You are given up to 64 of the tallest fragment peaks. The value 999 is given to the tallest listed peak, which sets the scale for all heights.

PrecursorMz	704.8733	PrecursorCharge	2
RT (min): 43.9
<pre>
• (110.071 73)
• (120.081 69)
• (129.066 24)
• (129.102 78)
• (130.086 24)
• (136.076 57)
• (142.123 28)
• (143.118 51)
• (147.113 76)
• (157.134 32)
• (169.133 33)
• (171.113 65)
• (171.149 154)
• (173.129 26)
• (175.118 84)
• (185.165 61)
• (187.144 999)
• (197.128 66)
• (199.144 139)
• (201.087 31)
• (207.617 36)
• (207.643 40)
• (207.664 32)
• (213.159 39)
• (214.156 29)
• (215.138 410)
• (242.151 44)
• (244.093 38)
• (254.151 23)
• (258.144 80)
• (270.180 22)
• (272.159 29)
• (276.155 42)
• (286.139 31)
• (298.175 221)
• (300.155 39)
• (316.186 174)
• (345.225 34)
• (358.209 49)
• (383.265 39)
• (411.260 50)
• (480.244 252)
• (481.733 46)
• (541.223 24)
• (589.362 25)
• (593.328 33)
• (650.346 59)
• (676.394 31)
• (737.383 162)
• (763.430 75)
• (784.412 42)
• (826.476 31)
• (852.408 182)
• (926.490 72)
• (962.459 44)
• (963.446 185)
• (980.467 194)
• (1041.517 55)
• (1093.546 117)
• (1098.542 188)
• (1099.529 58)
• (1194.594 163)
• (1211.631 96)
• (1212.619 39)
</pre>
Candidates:
1) TLTIQDSGIGFT(+27.99)K (0.90)
Elemental formula: C62H101N15O22; Calculated mass: 1407.7246 Da; Share of listed intensity explained: 68%; Bonds covered: 10 of 12; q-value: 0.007; Order taken from the database: T1-L2, G10-F11
Assignments:
<pre>
• (110.071 73) <unassigned>
• (120.081 69) <imm(F)>
• (129.066 24) <unassigned>
• (129.102 78) <y1-H2O>
• (130.086 24) <y1-NH3>
• (136.076 57) <unassigned>
• (142.123 28) <unassigned>
• (143.118 51) <GI-CO internal>
• (147.113 76) <y1>
• (157.134 32) <unassigned>
• (169.133 33) <unassigned>
• (171.113 65) <GI internal>
• (171.149 154) <unassigned>
• (173.129 26) <unassigned>
• (175.118 84) <unassigned>
• (185.165 61) <unassigned>
• (187.144 999) <a2>
• (197.128 66) <b2-H2O>
• (199.144 139) <unassigned>
• (201.087 31) <unassigned>
• (207.617 36) <unassigned>
• (207.643 40) <unassigned>
• (207.664 32) <unassigned>
• (213.159 39) <unassigned>
• (214.156 29) <IQ-CO internal>
• (215.138 410) <b2>
• (242.151 44) <IQ internal>
• (244.093 38) <QD internal>
• (254.151 23) <unassigned>
• (258.144 80) <y2-H2O>
• (270.180 22) <unassigned>
• (272.159 29) <unassigned>
• (276.155 42) <y2>
• (286.139 31) <unassigned>
• (298.175 221) <b3-H2O>
• (300.155 39) <unassigned>
• (316.186 174) <b3>
• (345.225 34) <unassigned>
• (358.209 49) <unassigned>
• (383.265 39) <unassigned>
• (411.260 50) <b4-H2O>
• (480.244 252) <y4>
• (481.733 46) <y9-H2O++>
• (541.223 24) <unassigned>
• (589.362 25) <unassigned>
• (593.328 33) <y5>
• (650.346 59) <y6>
• (676.394 31) <unassigned>
• (737.383 162) <y7>
• (763.430 75) <unassigned>
• (784.412 42) <unassigned>
• (826.476 31) <unassigned>
• (852.408 182) <y8>
• (926.490 72) <unassigned>
• (962.459 44) <y9-H2O>
• (963.446 185) <y9-NH3>
• (980.467 194) <y9>
• (1041.517 55) <unassigned>
• (1093.546 117) <y10>
• (1098.542 188) <unassigned>
• (1099.529 58) <unassigned>
• (1194.594 163) <y11>
• (1211.631 96) <unassigned>
• (1212.619 39) <unassigned>
</pre>

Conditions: The proteins had been digested by trypsin. Data were collected with HCD fragmentation on Q Exactive.